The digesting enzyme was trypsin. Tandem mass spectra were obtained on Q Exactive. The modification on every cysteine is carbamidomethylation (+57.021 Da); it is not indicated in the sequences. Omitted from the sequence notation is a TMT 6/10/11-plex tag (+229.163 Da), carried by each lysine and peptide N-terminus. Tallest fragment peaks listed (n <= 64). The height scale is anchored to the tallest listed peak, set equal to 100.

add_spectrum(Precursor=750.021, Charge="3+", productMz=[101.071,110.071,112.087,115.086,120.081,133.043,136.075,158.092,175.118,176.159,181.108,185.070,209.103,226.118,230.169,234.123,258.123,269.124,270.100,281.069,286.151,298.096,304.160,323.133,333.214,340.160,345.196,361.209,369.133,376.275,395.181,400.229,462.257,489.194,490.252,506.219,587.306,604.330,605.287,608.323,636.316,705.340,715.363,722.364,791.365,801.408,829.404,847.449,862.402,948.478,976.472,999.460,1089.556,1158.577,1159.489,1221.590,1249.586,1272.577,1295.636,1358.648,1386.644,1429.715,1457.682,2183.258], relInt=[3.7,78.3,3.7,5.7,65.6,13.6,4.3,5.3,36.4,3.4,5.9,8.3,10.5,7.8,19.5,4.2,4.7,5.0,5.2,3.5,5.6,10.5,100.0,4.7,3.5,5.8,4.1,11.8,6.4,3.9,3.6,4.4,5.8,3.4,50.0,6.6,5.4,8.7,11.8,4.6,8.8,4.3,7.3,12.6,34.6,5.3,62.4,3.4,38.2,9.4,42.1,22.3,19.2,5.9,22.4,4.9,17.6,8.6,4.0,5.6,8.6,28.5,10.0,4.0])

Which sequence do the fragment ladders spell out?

The precursor ion at m/z 750.021 carries charge 3+, so its neutral mass is 2247.041 Da.

y series from the C-terminal end, starting value H2O + H+ (19.018):
y1 175.118: +156.100 = R
y2 304.160: +129.042 = E
y4 506.219: +202.059 = a gap consistent with A + M, or D + S
y5 605.287: +99.068 = V
y6 791.365: +186.078 = W
y7 862.402: +71.037 = A
y8 999.460: +137.058 = H
y9 1159.489: +160.029 = C(+57.02)
y10 1272.577: +113.088 = L/I
Subtracting the last y ion from MH+: 975.47 = an open gap

Starting from a proton (1.007), the b series reads from the N-terminus:
b1 361.209: +360.202 = M with the terminal +229.16
b2 490.252: +129.043 = E
b3 587.306: +97.054 = P
b4 715.363: +128.057 = Q
b5 829.404: +114.041 = N
b6 976.472: +147.068 = F
b7 1089.556: +113.084 = L/I
b8 1249.586: +160.030 = C(+57.02)
b9 1386.644: +137.058 = H
b10 1457.682: +71.038 = A

Reading, N- to C-terminus: MEPQNFLCHAWV[202.059 Da]ER (unresolved stretches are given as masses). L stands for leucine or isoleucine, which have the same mass.

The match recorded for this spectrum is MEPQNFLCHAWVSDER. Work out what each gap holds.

SD accounts for the 202.059 gap (calc. 202.059).
Its calculated mass is 2247.040 Da, and the precursor gives 2247.041.

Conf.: near certain
Ions assigned:
y1 175.118
y2 304.160
y4 506.219
y5 605.287
y6 791.365
y7 862.402
y8 999.460
y9 1159.489
y10 1272.577
b1 361.209
b2 490.252
b3 587.306
b4 715.363
b5 829.404
b6 976.472
b7 1089.556
b8 1249.586
b9 1386.644
b10 1457.682
y1-17 158.092
y2-18 286.151
y4-17 489.194
a1 333.214
a2 462.257
a5 801.408
a6 948.478
a8 1221.590
a9 1358.648
internal HA-28 181.108
internal HA 209.103
internal PQ 226.118
internal AW 258.123
internal CH-28 270.100
internal CH 298.096
internal PQN 340.160
internal CHA 369.133
internal HAW 395.181
Imm-Q 101.071
Imm-H 110.071
Imm-R-17 112.087
Imm-F 120.081
Imm-C(cam) 133.043
cleaved tag 230.169